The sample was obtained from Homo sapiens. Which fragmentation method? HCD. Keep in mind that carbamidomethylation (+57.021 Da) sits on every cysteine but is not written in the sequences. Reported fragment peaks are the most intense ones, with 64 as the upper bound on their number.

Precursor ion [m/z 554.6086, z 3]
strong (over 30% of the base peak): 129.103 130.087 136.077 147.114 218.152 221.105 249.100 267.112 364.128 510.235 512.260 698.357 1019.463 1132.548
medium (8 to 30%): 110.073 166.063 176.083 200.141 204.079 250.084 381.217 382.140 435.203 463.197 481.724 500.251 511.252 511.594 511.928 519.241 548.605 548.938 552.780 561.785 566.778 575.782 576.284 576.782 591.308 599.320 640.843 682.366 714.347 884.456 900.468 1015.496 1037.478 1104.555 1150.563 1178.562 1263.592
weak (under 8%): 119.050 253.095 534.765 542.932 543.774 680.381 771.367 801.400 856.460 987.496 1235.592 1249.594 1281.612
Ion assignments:
ion	m/z
y1	147.114
y2	218.152
y3	381.217
y4	512.260
y6	682.366
y9 2+	534.765
y10 2+	591.308
y11 2+	640.843
y12 2+	698.357
y13 3+	511.594
b2	267.112
b3	382.140
b9	1037.478
b9 2+	519.241
b10	1150.563
b10 2+	575.782
b11	1281.612
y1-H2O	129.103
y1-NH3	130.087
y2-H2O	200.141
b2-H2O	249.100
b3-H2O	364.128
b4-H2O	463.197
b5-H2O	576.284
b8-H2O 2+	481.724
b9-H2O	1019.463
b9-H2O 2+	510.235
b10-H2O	1132.548
b10-H2O 2+	566.778
b11-H2O	1263.592
parent-H2O 3+	548.605
parent-NH3 3+	548.938
internal HD	253.095
internal LRDD	500.251
imm H	110.073
imm Y	136.077
y13 3+ iso1	511.928
Likeliest peptide: EHDVLRDDGIMYAK
Certainty: 99%
Modified residues: none
Elemental formula: C71H112N20O24S
Intensity explained: 72%
Bond coverage: 11 of 13
Organism: Homo sapiens
Residues whose order the peaks leave open: R6-D8